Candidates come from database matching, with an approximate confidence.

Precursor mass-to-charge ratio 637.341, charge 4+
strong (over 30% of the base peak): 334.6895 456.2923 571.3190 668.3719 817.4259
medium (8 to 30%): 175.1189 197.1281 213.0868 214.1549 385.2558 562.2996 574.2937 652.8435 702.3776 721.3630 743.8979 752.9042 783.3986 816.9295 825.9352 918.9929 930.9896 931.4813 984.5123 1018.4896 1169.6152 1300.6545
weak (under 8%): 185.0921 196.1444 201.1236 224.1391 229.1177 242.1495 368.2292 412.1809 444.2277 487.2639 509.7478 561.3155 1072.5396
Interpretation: QLLSHMGSTRPLVTELDPDAPIR (0.99)
Molecular formula: C110H184N32O35S
Monoisotopic mass: 2545.3323 Da
Matched intensity: 83%
Cleavages seen: 10 of 22
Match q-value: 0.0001
Residues whose order the peaks leave open: Q1-L2, L3-H5, G7-E15, P21-I22
Marked peaks: 175.12 -> y1, 185.09 -> internal-DP-CO, 201.12 -> internal-LS, 213.09 -> internal-DP, 214.15 -> a2, 224.14 -> b2-H2O, 229.12 -> internal-LD, 242.15 -> b2, 334.69 -> y6++, 368.23 -> y3-NH3, 385.26 -> y3, 456.29 -> y4, 561.32 -> b5-H2O, 562.30 -> b5-NH3, 571.32 -> y5, 652.84 -> b12-NH3++, 668.37 -> y6, 721.36 -> b20+++, 752.90 -> b14-NH3++, 783.40 -> y7, 816.93 -> b15-H2O++, 817.43 -> b15-NH3++, 825.94 -> b15++, 918.99 -> y17++, 930.99 -> b17-H2O++, 931.48 -> b17-NH3++, 984.51 -> y18++, 1072.54 -> b20-H2O++

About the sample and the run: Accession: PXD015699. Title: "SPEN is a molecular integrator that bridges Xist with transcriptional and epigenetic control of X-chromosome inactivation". Sample from Mus musculus. Sample details: material: nuclear extract; extract: GFP-trap immunoprecipitate. enzyme=trypsin. Measured on Q Exactive HF-X (HCD).